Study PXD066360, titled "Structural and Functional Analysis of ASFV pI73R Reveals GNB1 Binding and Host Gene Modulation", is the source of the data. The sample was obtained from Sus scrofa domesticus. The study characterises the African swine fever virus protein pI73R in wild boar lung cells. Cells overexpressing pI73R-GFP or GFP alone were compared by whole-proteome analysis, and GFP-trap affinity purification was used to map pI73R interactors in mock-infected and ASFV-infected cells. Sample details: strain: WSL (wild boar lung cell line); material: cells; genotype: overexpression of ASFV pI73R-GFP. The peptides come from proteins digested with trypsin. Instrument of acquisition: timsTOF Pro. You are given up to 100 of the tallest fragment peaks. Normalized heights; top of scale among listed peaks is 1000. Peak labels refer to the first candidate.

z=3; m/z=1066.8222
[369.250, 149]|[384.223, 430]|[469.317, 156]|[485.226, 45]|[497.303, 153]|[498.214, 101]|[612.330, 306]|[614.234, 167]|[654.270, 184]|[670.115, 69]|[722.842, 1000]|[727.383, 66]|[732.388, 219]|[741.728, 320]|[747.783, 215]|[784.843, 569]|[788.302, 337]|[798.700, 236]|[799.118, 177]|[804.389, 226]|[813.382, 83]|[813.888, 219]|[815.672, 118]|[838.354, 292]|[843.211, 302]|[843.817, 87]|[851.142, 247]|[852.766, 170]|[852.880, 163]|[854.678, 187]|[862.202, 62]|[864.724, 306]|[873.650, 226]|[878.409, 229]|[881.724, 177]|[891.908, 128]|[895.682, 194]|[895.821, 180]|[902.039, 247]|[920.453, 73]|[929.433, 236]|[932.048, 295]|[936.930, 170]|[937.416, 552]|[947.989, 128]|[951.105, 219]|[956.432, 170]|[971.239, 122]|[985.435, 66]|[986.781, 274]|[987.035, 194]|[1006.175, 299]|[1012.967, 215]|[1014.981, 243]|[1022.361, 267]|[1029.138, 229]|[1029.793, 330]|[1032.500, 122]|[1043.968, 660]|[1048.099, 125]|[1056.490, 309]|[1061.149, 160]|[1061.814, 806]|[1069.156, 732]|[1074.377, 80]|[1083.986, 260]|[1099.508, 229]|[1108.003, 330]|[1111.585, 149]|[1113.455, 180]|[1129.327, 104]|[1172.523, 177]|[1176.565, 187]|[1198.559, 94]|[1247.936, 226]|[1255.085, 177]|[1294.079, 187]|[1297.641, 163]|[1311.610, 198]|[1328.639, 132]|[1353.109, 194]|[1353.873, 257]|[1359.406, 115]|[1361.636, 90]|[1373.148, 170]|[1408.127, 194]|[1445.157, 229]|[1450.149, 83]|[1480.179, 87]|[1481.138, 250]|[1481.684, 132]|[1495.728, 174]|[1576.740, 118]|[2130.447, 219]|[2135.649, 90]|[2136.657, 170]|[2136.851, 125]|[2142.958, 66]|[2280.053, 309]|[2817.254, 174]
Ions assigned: y8 804.389, y10 +LD 1032.500, y12 +GS 1176.565, y15++ +PGN 722.842, y17++ +ME 852.880, y19++ +PA 936.930, y20++ +R 1014.981, y22 +GG 2142.958, y26++ 1294.079, y28++ +LD 1408.127, y31+++ +QAA 1029.138, b4 384.223, b5 +L 497.303, b6 +D 612.330, b9 +DEE 985.435, b10 +A 1056.490, b16++ 813.382, b22++ 1083.986, b23 +L 2280.053, b27++ 1311.610, a5 469.317, parent-NH3+++ 1061.149
Proposed peptide: LQAALDDEEAGGRPAMEPGNGSLDLGGDSAER
ID confidence: strong, 90%
Monoisotopic mass: 3197.4531 Da
Matched intensity: 24%
Precursor neutral mass: 3197.445 Da
Residues the ladder does not order: Q2-A4, D7-E9, P14-A15, P18-N20, G21-S22, L25-G27, D28-R32